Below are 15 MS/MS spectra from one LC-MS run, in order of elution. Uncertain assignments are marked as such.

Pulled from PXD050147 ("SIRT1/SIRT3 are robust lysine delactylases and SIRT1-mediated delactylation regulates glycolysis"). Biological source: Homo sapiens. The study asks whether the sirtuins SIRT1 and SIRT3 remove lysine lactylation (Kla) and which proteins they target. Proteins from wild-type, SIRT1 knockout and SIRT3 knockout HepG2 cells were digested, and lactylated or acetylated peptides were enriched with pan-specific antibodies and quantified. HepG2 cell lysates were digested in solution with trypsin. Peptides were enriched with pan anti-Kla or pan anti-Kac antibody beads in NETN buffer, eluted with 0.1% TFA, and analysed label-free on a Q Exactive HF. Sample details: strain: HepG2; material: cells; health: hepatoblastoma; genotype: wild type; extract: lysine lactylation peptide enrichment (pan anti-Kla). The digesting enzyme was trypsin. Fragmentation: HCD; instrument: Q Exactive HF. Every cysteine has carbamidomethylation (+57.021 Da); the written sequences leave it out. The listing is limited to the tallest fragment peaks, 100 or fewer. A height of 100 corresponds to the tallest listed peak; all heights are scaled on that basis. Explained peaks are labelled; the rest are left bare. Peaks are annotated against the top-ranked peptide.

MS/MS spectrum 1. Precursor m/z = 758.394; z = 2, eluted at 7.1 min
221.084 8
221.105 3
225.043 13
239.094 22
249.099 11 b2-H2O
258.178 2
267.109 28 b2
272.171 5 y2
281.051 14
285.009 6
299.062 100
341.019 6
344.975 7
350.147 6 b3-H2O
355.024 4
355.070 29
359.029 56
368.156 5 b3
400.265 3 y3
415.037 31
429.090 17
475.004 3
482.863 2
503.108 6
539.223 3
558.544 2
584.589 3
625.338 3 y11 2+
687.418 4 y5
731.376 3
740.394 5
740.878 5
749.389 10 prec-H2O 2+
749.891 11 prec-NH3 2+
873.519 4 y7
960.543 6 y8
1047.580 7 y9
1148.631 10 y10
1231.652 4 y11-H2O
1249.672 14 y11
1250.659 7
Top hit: EHTTSSSVSK(lac)KPR (prob. 0.80); none of these (prob. 0.20)

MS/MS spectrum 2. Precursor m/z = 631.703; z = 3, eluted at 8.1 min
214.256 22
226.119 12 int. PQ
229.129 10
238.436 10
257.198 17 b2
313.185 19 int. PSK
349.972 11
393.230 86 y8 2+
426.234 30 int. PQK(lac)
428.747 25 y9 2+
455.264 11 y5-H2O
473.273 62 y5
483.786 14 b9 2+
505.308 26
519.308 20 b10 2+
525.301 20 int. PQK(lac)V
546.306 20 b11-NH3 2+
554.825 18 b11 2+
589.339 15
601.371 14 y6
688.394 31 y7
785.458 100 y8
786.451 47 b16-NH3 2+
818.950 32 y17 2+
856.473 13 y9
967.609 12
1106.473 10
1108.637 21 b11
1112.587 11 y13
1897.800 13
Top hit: KKPQK(lac)VAGGAAPSKPASAK (prob. 0.35); none of these (prob. 0.65)

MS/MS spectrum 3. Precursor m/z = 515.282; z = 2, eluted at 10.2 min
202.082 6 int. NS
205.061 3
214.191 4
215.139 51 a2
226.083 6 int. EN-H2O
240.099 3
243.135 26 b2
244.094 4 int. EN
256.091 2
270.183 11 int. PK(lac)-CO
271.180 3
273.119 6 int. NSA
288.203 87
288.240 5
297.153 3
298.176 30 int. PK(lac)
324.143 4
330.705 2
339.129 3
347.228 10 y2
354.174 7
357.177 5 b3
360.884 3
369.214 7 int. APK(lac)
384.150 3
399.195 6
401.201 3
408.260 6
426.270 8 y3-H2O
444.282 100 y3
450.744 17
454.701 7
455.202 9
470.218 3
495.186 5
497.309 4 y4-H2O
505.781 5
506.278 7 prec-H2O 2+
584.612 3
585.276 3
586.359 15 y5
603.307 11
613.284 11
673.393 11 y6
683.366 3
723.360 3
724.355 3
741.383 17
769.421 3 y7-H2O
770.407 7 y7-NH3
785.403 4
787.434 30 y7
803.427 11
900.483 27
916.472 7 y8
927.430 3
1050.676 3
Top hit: LENSAAPK(lac)K (prob. 0.75); none of these (prob. 0.25)

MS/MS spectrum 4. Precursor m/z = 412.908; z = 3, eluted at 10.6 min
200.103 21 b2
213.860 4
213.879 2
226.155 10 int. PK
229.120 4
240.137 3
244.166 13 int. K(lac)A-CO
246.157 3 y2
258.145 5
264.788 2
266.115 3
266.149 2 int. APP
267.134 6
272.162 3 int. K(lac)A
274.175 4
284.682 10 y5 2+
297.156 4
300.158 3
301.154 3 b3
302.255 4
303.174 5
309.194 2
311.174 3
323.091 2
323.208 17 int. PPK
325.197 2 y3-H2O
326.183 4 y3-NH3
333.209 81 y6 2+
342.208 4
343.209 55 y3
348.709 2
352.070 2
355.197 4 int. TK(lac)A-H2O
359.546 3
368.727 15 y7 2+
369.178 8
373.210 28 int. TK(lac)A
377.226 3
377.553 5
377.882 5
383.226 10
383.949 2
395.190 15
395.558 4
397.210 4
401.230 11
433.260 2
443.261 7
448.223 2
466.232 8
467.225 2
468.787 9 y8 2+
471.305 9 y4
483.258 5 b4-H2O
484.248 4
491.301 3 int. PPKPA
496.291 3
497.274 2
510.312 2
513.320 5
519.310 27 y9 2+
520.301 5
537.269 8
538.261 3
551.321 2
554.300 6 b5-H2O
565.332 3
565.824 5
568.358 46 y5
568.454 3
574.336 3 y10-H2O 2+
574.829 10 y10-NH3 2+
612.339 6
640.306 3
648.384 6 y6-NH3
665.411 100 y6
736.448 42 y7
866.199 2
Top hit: AQTK(lac)APPKPAR (prob. 0.90)
Mods: lactylation on K4; Elemental formula: C54H93N17O16; Calculated mass: 1235.6986 Da

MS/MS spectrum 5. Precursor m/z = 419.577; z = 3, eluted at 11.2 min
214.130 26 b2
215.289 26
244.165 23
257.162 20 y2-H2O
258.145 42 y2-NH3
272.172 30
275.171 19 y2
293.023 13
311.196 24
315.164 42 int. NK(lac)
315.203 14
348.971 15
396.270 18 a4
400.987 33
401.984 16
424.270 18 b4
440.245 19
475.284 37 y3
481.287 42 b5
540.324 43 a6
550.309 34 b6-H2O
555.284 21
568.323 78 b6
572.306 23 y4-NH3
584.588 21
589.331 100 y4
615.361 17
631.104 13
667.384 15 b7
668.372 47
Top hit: GRPIGSVNK(lac)QK selected as M+1 (prob. 0.90)
Mods: lactylation on K9; Elemental formula: C53H94N18O17; Calculated mass: 1254.7044 Da

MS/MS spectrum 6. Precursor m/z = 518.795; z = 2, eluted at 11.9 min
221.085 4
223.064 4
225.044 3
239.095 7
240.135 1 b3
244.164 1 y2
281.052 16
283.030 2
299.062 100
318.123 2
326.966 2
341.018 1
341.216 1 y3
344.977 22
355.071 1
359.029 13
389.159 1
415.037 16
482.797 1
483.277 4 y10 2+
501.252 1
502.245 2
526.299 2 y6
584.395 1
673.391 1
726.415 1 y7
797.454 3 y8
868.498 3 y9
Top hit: APAAK(lac)AGGPPK (prob. 0.40); none of these (prob. 0.60)

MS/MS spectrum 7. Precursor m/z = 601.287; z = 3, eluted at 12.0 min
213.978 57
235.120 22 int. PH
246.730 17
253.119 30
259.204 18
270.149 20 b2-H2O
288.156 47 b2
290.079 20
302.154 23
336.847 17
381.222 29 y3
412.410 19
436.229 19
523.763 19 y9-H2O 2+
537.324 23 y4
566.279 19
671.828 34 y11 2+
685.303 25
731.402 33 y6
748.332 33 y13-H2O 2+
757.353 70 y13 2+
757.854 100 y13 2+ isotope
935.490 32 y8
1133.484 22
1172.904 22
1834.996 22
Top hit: SK(lac)GNYDEGFGHRPHK selected as M+1 (prob. 0.40); none of these (prob. 0.60)

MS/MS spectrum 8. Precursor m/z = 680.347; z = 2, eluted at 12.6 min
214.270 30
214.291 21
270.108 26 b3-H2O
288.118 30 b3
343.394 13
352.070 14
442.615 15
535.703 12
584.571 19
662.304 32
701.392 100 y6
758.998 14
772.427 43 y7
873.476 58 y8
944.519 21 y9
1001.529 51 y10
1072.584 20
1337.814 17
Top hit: ASEAGATAPK(lac)ASAR (prob. 0.40); none of these (prob. 0.60)

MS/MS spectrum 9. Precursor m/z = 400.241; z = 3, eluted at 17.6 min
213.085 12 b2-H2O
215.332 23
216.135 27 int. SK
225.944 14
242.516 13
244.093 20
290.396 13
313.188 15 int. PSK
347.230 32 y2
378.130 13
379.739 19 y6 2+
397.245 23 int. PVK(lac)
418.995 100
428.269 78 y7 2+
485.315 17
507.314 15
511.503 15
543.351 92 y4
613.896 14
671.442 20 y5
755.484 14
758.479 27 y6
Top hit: ETLPSKPVK(lac)K (prob. 0.85); ETLPSKPVKK(lac) (prob. 0.05)
The site of the modification is ambiguous.
Mods: lactylation on K9; Elemental formula: C54H95N13O17; Calculated mass: 1197.6969 Da

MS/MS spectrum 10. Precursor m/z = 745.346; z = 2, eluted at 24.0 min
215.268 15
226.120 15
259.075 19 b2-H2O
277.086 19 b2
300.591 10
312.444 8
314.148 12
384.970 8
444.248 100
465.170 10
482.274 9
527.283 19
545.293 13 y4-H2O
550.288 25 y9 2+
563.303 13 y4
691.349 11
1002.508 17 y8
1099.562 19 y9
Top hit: EM(ox)NPPDNIK(lac)DTK (prob. 0.35); none of these (prob. 0.65)

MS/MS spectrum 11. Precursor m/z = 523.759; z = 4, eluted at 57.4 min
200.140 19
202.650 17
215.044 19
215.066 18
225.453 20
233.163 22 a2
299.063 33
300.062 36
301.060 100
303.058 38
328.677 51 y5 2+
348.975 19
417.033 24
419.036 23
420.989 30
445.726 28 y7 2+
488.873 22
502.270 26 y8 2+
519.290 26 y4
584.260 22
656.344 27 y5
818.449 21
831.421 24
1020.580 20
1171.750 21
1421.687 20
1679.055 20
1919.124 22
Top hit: FLRPSDDEELSFHSK(lac)GR (prob. 0.35); none of these (prob. 0.65)

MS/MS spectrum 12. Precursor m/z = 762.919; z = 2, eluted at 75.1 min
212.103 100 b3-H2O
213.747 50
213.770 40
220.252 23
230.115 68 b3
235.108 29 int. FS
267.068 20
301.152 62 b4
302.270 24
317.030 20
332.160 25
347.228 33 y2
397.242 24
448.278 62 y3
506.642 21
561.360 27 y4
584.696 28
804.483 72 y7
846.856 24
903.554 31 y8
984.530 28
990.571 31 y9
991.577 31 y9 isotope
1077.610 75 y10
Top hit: ASAAFSSVGSVITK(lac)K (prob. 0.90)
Mods: lactylation on K14; Elemental formula: C67H113N17O23; Calculated mass: 1523.8195 Da

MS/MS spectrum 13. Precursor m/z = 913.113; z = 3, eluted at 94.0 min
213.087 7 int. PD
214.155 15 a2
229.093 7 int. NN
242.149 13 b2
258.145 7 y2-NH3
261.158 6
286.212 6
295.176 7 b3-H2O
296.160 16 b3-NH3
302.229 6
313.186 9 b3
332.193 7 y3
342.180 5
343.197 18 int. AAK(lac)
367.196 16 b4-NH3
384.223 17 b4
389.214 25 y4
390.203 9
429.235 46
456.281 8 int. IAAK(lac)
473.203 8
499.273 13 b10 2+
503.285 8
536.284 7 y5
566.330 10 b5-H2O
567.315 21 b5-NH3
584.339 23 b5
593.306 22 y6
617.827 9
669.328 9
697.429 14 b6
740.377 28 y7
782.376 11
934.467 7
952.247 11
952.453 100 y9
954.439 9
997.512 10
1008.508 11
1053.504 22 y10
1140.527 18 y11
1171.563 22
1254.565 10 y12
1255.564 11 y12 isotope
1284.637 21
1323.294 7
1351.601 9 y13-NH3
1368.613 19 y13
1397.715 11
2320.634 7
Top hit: QIAAK(lac)IGGDAATTVNNSTPDFGFGGQK (prob. 0.90)
Mods: lactylation on K5; Elemental formula: C118H185N33O42; Calculated mass: 2736.3355 Da

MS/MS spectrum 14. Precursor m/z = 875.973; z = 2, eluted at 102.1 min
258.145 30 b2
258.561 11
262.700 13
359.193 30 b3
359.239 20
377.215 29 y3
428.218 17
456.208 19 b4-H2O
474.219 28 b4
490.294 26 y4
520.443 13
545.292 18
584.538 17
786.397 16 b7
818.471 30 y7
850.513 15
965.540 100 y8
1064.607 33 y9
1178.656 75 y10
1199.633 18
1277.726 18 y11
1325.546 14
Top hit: K(lac)GTDVNVFNTILTTR (prob. 0.90)
Mods: lactylation on K1; Elemental formula: C76H127N21O26; Calculated mass: 1749.9261 Da

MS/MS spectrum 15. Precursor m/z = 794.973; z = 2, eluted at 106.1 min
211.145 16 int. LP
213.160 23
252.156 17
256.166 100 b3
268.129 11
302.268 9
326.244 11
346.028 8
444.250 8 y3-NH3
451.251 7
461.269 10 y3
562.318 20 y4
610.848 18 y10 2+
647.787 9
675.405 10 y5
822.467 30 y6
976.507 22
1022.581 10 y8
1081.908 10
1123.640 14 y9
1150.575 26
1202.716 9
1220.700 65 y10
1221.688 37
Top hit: AAILPTSIFLTNK(lac)K (prob. 0.85); none of these (prob. 0.15)
Mods: lactylation on K13; Elemental formula: C74H125N17O21; Calculated mass: 1587.9236 Da